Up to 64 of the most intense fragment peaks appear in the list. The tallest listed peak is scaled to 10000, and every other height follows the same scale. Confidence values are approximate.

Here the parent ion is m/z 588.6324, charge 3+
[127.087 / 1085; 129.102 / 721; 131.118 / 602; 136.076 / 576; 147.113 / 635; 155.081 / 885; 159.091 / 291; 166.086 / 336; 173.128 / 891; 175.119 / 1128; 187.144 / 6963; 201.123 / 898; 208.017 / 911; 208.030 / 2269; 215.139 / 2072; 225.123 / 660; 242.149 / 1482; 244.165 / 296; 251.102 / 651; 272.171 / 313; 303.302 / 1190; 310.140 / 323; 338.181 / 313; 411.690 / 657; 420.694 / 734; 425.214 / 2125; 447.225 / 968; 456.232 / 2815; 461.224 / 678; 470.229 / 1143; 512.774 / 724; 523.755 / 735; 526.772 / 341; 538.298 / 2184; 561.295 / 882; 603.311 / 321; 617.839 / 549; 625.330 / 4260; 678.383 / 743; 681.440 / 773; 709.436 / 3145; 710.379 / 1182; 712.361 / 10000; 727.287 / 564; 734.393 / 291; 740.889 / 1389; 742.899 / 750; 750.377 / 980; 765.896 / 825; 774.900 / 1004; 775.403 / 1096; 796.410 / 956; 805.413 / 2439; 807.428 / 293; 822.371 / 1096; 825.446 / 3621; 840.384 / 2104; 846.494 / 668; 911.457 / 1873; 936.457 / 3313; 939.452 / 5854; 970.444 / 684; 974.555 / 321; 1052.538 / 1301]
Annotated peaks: 127.09 -> a2, 136.08 -> imm(Y), 155.08 -> b2, 173.13 -> int. LS-CO, 175.12 -> y1, 201.12 -> int. LS, 251.10 -> int. SY, 338.18 -> y2, 411.69 -> b8-H2O^2, 420.69 -> b8^2, 425.21 -> y3, 461.22 -> b9-H2O^2, 470.23 -> b9^2, 526.77 -> b10^2, 538.30 -> y4, 625.33 -> y5, 712.36 -> y6, 740.89 -> y13^2, 796.41 -> y14-H2O^2, 805.41 -> y14^2, 807.43 -> y7-H2O, 822.37 -> b8-H2O, 825.45 -> y7, 840.38 -> b8, 911.46 -> a9, 939.45 -> b9, 1052.54 -> b10
Sequence: GPEERPSSVLSSLSYR, 99%
Elemental formula: C75H122N22O27
Calculated mass: 1762.8850 Da
Precursor error: -5.4 ppm
Bond coverage: 10 of 15
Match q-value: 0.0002
Protein match: Unconventional myosin-XVIIIa (Myo18a, A0A4Y5WWJ7)
Species: Mus musculus
Neutral mass: 1762.875 Da
Order not fixed by the main ion series: G1-P2, E4-S8

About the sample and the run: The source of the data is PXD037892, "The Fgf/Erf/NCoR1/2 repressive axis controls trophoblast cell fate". This one is from Mus musculus. The sample: strain: TSGFP trophoblast stem cell line; material: trophoblast stem cells; genotype: Tbl1x-3xFlag overexpression; treatment: PD0325901; dose: 3 µM; extract: anti-FLAG co-immunoprecipitation of nuclear extract, on-bead digest; method: Q Exactive HF. Cleaved with trypsin. Ions fragmented via HCD.